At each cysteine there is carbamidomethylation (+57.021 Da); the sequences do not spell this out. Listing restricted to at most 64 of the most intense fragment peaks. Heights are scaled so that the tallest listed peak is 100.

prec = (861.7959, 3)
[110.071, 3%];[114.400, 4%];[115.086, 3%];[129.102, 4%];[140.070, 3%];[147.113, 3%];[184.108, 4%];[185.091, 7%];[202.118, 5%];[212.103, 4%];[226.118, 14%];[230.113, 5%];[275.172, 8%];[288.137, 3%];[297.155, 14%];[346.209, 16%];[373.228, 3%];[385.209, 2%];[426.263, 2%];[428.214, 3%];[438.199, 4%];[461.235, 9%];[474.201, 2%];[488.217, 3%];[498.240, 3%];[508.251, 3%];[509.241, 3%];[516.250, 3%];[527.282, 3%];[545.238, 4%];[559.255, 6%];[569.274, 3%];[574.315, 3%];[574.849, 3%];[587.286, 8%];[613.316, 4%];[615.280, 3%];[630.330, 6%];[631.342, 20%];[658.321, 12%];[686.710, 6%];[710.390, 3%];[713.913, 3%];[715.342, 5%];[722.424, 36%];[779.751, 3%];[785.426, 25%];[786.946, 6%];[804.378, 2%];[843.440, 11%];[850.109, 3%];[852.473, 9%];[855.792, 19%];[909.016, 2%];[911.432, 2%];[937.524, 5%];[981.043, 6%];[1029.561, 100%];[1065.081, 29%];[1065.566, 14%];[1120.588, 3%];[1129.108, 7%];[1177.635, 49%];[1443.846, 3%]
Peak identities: 426.263: y_7++; 574.849: y_10++ +PVT; 1443.846: y_13+ +PPT; 722.424: y_13++; 786.946: y_14++ +E; 852.473: y_15++ +M; 909.016: y_16++ +L; 937.524: y_17++ +G; 981.043: y_18++ +S; 1029.561: y_19++ +P; 1065.081: y_20++ +A; 1129.108: y_21++ +Q; 1177.635: y_22++ +P; 785.426: y_22+++; 230.113: b_2+ +QT; 713.913: y_13-NH3++; 1120.588: y_21-NH3++; 212.103: b_2-H2O+; 438.199: b_4-NH3+; 508.251: b_5-H2O+; 509.241: b_5-NH3+; 202.118: a_2+; 855.792: prec-H2O+++; 185.091: internal PS; 226.118: internal PQ; 297.155: internal PQA; 615.280: internal PSGLME
Hits:
1. QTPQAPSGLMEPPTPVTPVVQRPR (near certain, 99%)
Mods: none | Formula: C113H187N33O34S | Calculated monoisotopic mass: 2582.3639 Da | Matched intensity: 65% | Bonds covered: 12 of 23 | Protein match: Synapsin-3 (Syn3, Q8JZP2) | Neutral mass: 2582.366 Da | Order not fixed by the main ion series: Q1-T2, P12-T14, P15-T17, P18-R24

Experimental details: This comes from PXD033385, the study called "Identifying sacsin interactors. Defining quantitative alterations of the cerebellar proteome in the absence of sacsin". The study covers Homo sapiens and Mus musculus. Conditions of this sample: strain: C57BL/6; material: cerebellum; genotype: Sacs knockout; extract: whole tissue lysate (8 M urea); method: Orbitrap Exploris 480. Digestion: trypsin. The fragmentation method was HCD.